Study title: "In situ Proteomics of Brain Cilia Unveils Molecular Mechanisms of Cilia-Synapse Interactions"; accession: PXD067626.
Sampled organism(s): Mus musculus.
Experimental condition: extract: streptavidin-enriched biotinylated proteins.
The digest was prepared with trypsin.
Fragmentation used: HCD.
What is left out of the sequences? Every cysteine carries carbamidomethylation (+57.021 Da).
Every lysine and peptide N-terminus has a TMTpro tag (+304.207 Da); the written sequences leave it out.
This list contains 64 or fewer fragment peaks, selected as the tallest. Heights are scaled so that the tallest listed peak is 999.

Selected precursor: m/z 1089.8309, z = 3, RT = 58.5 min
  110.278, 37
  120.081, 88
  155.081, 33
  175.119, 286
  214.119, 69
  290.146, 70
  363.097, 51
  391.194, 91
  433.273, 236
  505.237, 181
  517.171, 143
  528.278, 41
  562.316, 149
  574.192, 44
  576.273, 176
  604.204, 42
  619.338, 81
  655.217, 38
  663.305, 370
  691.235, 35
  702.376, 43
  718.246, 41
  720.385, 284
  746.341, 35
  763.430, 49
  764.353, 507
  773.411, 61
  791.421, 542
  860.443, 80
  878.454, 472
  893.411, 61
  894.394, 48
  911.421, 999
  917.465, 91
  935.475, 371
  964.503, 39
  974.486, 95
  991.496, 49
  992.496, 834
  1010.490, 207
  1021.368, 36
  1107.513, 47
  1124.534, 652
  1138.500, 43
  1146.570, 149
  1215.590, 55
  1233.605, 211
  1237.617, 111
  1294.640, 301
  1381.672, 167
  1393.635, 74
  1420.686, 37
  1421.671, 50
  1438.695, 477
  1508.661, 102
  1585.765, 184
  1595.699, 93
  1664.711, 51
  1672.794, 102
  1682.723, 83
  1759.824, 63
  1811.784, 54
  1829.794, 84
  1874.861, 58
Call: QEGTASGGPGSCDSSFGSGINVFTSANTDR - 99%
Modifications: only the fixed ones
Calculated monoisotopic mass: 3266.4707 Da
Precursor mass error: +0.1 ppm
Intensity explained: 97%
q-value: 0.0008
Protein match: Protein VAC14 homolog (Vac14, Q80WQ2)
Location: 361-390
Species: Mus musculus
Identified fragments: immonium F (120.081) | internal-GP (155.081) | y_1 (175.119) | internal-NV (214.119) | y_2 (290.146) | internal-SCD (363.097) | y_3 (391.194) | b_1 (433.273) | y_4 (505.237) | internal-PGSCD (517.171) | b_2 (562.316) | y_5 (576.273) | internal-PGSCDS (604.204) | b_3 (619.338) | y_6 (663.305) | b_4-H2O (702.376) | b_4 (720.385) | y_7-H2O (746.341) | a_5 (763.430) | y_7 (764.353) | b_5-H2O (773.411) | b_5 (791.421) | b_6-H2O (860.443) | b_6 (878.454) | y_8-H2O (893.411) | y_8-NH3 (894.394) | y_8 (911.421) | b_7-H2O (917.465) | b_7 (935.475) | a_8 (964.503) | b_8-H2O (974.486) | b_8 (992.496) | y_9 (1010.490) | y_10-NH3 (1107.513) | y_10 (1124.534) | y_22^2 (1138.500) | b_10 (1146.570) | b_11-H2O (1215.590) | b_11 (1233.605) | y_11 (1237.617) | y_12 (1294.640) | y_13 (1381.672) | b_12 (1393.635) | y_14-H2O (1420.686) | y_14-NH3 (1421.671) | y_14 (1438.695) | b_13 (1508.661) | y_15 (1585.765) | b_14 (1595.699) | b_15-H2O (1664.711) | y_16 (1672.794) | b_15 (1682.723) | y_17 (1759.824) | b_16-H2O (1811.784) | b_16 (1829.794) | y_18 (1874.861)